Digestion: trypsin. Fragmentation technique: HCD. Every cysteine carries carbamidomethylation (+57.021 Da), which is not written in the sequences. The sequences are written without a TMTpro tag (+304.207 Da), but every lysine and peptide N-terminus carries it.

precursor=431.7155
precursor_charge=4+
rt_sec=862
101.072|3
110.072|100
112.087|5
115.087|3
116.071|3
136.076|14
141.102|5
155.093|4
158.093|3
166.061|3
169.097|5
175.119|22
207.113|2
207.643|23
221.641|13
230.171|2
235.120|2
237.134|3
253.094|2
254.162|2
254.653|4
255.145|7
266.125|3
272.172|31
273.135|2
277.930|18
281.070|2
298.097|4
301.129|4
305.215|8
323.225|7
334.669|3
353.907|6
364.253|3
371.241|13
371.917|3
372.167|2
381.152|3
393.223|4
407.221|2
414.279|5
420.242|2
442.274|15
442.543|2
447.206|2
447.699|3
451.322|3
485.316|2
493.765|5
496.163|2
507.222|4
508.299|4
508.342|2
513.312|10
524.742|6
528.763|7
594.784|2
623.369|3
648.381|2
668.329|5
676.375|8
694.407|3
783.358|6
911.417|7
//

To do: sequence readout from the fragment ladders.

Precursor record: m/z 431.7155 | charge 4+ | neutral mass 1722.833 Da.

y ladder, read from the C-terminal end, beginning with water plus a proton (19.018):
y1 175.119: +156.101 = R
y2 272.172: +97.053 = P
y3 371.241: +99.069 = V
y4 508.299: +137.058 = H
y5 668.329: +160.030 = C(+57.02)
y6 783.358: +115.029 = D
y7 911.417: +128.059 = Q
Intact peptide (MH+) less the final y ion: 812.42 = a gap (residues unknown)

b series | from N-terminus | start H+ (1.007):
b1 442.274: +441.267 = H with the terminal +304.21
b2 513.312: +71.038 = A
b3 676.375: +163.063 = Y

Given the precursor mass, the b ion at 676.375 and the y ion at 911.417 break bonds that are 137.06 apart: H

For the matched peptide, HAYHQDCHVPR, the calculated mass is 1722.833 Da.

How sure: 0.99
Annotated peaks: 101.072 (imm. Q), 110.072 (imm. H), 112.087 (imm. R-NH3), 136.076 (imm. Y), 158.093 (y1-NH3), 175.119 (y1), 221.641 (b1²⁺), 237.134 (int. HV), 254.162 (y2-H2O), 254.653 (y4²⁺), 255.145 (y2-NH3), 266.125 (int. HQ), 272.172 (y2), 273.135 (int. YH-CO), 298.097 (int. CH), 301.129 (int. YH), 305.215 (whole tag), 334.669 (y5²⁺), 371.241 (y3), 372.167 (int. AYH), 381.152 (int. HQD), 407.221 (b4²⁺), 414.279 (a1), 442.274 (b1), 447.206 (y7-H2O²⁺), 447.699 (y7-NH3²⁺), 485.316 (a2), 508.299 (y4), 513.312 (b2), 524.742 (y8²⁺), 528.763 (b6²⁺), 648.381 (a3), 668.329 (y5), 676.375 (b3), 783.358 (y6), 911.417 (y7)